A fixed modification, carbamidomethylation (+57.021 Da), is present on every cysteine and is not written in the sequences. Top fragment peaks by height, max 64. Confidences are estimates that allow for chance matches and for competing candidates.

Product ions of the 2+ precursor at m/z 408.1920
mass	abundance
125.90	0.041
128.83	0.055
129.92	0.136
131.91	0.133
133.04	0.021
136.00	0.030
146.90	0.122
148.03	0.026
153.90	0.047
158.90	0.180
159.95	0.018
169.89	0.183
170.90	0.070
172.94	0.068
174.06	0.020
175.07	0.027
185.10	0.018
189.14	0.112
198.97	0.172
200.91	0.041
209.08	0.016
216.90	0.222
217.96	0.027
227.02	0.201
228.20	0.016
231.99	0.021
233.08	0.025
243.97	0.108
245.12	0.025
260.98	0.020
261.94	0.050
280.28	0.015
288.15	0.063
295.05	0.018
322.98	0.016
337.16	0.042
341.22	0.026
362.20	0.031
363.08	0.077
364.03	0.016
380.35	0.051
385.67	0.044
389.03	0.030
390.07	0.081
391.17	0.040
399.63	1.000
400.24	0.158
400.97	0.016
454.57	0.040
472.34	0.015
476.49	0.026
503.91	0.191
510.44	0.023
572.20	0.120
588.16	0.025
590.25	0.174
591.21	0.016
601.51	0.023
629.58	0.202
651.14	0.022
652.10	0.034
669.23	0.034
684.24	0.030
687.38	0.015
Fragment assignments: 146.90 = y1+ | 261.94 = y2+ | 684.24 = y6+ | 669.23 = b6+ | 129.92 = y1-NH3+ | 243.97 = y2-H2O+ | 651.14 = b6-H2O+ | 175.07 = a2+
ID: MADVHDK [0.85]
Modifications: none
Elemental formula: C33H54N10O12S
Theoretical neutral mass: 814.3643 Da
Precursor error: +6.3 ppm
Backbone bonds with an ion: 3 of 6
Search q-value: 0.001
Protein match: DNA mismatch endonuclease Vsr (vsr, P09184)
Order taken from the database: A2-H5

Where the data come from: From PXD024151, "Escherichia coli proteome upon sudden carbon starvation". The sample analysed here came from Escherichia coli. Experimental condition: material: cells. enzyme=trypsin. Fragment spectra were generated by CID and measured on LTQ Orbitrap Elite. Fragment tolerance: 0.5 m/z.